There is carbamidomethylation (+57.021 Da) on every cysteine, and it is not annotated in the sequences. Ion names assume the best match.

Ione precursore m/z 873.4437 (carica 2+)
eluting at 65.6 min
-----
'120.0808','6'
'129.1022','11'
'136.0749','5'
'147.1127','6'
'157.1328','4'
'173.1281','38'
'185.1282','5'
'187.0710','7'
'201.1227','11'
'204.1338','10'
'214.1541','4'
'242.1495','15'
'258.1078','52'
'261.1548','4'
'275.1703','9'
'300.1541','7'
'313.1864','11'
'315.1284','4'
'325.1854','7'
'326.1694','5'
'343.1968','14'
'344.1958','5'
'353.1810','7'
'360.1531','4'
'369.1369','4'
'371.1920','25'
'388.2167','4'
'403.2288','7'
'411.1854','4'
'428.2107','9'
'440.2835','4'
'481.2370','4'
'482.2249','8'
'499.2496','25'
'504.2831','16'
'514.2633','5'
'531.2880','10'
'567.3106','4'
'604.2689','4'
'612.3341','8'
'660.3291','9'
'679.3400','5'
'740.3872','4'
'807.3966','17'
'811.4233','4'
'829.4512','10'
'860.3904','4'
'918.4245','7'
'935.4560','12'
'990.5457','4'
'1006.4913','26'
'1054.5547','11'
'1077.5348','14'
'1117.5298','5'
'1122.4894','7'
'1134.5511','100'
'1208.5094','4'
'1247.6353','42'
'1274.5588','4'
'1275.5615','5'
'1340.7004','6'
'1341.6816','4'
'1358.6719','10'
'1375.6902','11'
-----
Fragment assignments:
147.1127: y1 +K
204.1338: y2 +G
275.1703: y3 +A
403.2288: y4 +Q
531.2880: y5 +Q
660.3291: y6 +E
807.3966: y7 +F
935.4560: y8 +Q
1006.4913: y9 +A
1077.5348: y10 +A
1134.5511: y11 +G
1247.6353: y12 +I
1375.6902: y13 +Q
187.0710: b2 +AD
258.1078: b3 +A
371.1920: b4 +L
499.2496: b5 +Q
612.3341: b6 +I
740.3872: b8 +GA
811.4233: b9 +A
129.1022: y1-H2O
514.2633: y5-NH3
918.4245: y8-NH3
1117.5298: y11-NH3
1358.6719: y13-NH3
679.3400: y13-H2O++
353.1810: b4-H2O
481.2370: b5-H2O
482.2249: b5-NH3
343.1968: a4
157.1328: AL-CO internal
185.1282: AL internal
214.1541: LQ-CO internal
242.1495: LQ internal
300.1541: DAL internal
313.1864: ALQ internal
428.2107: DALQ internal
120.0808: imm. F
Best hit: ADALQIGAAQFEQQAGK
Confidence: near certain
Calculated mass: 1744.8744 Da | Error: -0.9 ppm | Backbone bonds with an ion: 15 of 16 | Order taken from the database: A1-D2

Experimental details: The sample under study is from Nasonia vitripennis. Peptides were produced with trypsin as the protease. Spectra were acquired on Q Exactive HF.